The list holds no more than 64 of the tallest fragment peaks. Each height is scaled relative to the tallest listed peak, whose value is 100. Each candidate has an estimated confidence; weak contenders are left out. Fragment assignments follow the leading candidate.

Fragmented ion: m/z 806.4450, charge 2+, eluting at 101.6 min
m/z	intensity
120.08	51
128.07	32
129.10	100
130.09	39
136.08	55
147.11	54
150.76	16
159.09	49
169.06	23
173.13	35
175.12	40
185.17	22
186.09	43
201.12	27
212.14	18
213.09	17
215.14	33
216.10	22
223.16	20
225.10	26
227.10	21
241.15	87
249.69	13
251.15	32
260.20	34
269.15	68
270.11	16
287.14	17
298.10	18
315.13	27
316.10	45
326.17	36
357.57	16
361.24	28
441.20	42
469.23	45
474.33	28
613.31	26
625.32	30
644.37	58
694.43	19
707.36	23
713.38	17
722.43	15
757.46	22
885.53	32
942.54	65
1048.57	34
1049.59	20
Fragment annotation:
- 129.10: y1-H2O+
- 241.15: a2+
- 269.15: b2+
- 942.54: y8+
- 147.11: y1+
- 469.23: int. PELE
- 441.20: b4+
- 130.09: y1-NH3+
- 326.17: b3+
- 260.20: y2+
- 474.33: y4+
- 361.24: y3+
Top candidate: [+26.0157]-IEGDTKPELEITLK
P(correct): 90%
Mods: an acetaldehyde adduct on the N-terminus
Share of listed intensity explained: 38%
Backbone bonds with an ion: 8 of 13
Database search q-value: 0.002
Protein: Small ribosomal subunit protein uS8 (rpsH, B4F1J8)
Species: Proteus mirabilis
Residues the ladder does not order: I1-E2, T5-K6, P7-E10

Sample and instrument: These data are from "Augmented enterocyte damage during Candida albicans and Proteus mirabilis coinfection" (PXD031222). Organisms in this study: Candida albicans and Proteus mirabilis HI4320. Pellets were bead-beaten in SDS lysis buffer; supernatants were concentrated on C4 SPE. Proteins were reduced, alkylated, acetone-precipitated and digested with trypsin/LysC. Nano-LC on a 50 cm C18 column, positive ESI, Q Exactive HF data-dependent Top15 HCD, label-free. Recorded for this sample: strain: HI4320; medium: KBM cell culture medium; treatment: none (unconditioned medium); time: 5 h. The proteins underwent trypsin digestion. The mass spectrometer used for acquisition was Q Exactive HF.